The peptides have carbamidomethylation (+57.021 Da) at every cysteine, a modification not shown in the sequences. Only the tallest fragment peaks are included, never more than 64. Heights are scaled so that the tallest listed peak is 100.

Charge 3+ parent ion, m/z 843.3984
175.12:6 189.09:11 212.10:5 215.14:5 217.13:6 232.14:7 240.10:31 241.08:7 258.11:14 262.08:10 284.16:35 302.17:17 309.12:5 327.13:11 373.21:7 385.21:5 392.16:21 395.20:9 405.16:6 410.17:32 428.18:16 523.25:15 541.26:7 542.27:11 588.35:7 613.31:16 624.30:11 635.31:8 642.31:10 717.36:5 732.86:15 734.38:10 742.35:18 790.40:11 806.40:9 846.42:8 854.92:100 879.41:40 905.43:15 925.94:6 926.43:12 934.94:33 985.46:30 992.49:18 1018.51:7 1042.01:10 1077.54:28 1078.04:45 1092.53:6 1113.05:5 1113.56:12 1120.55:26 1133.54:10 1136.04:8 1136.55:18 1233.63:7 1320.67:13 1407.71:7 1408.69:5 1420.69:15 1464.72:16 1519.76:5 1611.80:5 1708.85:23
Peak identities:
175.12 → y1 +R
232.14 → y2 +G
395.20 → y3 +Y
542.27 → y4 +F
613.31 → y5 +A
742.35 → y6 +E
879.41 → y7 +H
992.49 → y8 +I
1120.55 → y9 +Q
1233.63 → y10 +I
1320.67 → y11 +S
1407.71 → y12 +S
1464.72 → y13 +G
732.86 → y13++
1611.80 → y14 +F
806.40 → y14++
1708.85 → y15 +P
854.92 → y15++
934.94 → y16++ +C
985.46 → y17++ +T
1042.01 → y18++ +L
1092.53 → y19++ +T
1136.04 → y20++ +S
258.11 → b2 +EQ
846.42 → y15-NH3++
925.94 → y16-H2O++
926.43 → y16-NH3++
240.10 → b2-H2O
241.08 → b2-NH3
327.13 → b3-H2O
428.18 → b4-H2O
541.26 → b5-H2O
642.31 → b6-H2O
189.09 → int. ST
215.14 → int. TL
262.08 → int. TC
284.16 → int. STL-H2O
302.17 → int. STL
405.16 → int. CPF
1136.55 → y20++ 13C
Suggested sequence: EQSTLTCPFGSSIQIHEAFYGR
Reliability: near certain
Also possible: none
Modifications: only the fixed ones
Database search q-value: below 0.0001
Stretches of unproven order: E1-Q2

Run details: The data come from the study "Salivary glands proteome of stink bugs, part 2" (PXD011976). Sample species: Nezara viridula. Sample details: material: salivary glands; sex and stage: mature female; extract: soluble protein extract, trypsin digest. Digestion enzyme: trypsin. Recorded on Q Exactive Plus.